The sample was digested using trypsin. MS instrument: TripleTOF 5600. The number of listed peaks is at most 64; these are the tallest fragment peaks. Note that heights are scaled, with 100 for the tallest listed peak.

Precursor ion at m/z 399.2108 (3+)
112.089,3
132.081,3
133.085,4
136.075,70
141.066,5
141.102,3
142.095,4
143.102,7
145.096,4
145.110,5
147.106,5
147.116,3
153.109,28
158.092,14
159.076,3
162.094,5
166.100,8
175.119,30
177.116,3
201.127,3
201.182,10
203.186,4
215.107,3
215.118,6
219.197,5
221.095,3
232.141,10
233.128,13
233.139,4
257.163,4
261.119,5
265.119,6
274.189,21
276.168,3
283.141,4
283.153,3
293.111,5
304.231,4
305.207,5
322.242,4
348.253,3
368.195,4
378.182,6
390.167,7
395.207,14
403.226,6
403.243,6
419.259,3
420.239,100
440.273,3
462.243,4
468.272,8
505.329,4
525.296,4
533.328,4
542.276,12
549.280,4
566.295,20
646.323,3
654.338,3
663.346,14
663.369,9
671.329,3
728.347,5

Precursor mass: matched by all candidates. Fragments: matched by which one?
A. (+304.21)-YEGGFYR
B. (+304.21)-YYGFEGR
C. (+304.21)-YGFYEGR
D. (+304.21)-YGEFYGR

D

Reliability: 0.90
Annotated peaks: 136.075 -> immonium Y, 175.119 -> y1, 158.092 -> y1-NH3, 395.207 -> y3, 542.276 -> y4, 232.141 -> y2, 468.272 -> b1, 215.118 -> y2-NH3, 378.182 -> y3-NH3, 728.347 -> y6, 525.296 -> b2, 654.338 -> b3, 440.273 -> a1